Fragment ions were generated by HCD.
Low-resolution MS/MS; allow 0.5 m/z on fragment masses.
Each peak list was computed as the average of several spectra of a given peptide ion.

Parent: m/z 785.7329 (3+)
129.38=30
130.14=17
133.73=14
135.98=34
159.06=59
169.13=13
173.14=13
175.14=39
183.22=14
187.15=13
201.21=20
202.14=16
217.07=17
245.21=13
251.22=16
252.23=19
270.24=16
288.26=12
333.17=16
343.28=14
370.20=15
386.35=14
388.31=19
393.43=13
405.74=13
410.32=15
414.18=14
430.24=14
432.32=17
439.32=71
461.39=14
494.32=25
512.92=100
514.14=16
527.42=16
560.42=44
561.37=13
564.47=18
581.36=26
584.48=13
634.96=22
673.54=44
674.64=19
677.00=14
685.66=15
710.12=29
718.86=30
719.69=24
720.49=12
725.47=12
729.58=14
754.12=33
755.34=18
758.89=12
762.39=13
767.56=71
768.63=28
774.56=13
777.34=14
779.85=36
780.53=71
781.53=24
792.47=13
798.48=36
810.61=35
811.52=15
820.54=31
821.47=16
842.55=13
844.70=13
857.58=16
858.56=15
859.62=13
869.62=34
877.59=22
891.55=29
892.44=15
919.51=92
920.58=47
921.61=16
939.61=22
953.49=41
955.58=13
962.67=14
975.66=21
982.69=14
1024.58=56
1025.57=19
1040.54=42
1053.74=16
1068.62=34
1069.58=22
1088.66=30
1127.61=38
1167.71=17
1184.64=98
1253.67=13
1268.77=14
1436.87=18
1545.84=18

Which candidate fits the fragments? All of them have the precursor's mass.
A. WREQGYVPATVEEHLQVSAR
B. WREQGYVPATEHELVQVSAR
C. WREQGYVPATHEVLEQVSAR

(A)
Looking at matched b and y ions, we get 23 for A, 19 for B and 18 for C.

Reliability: secure, 99%
Interpreted peaks: 175.14 [y1]; 333.17 [y3]; 432.32 [y4]; 560.42 [y5]; 673.54 [y6]; 810.61 [y7]; 939.61 [y8]; 1068.62 [y9]; 1167.71 [y10]; 584.48 [y10++]; 1268.77 [y11]; 634.96 [y11++]; 1436.87 [y13]; 718.86 [y13++]; 512.92 [y14+++]; 343.28 [b2]; 820.54 [b6]; 919.51 [b7]; 1545.84 [b13]; 962.67 [b16++]; 891.55 [a7]; 792.47 [y7-H2O or a6]; 779.85 [parent-H2O+++]; 135.98 [immonium Y]; 159.06 [immonium W]; 561.37 [y5 13C]; 674.64 [y6 13C]; 811.52 [y7 13C]; 821.47 [b6 13C]; 920.58 [b7 13C]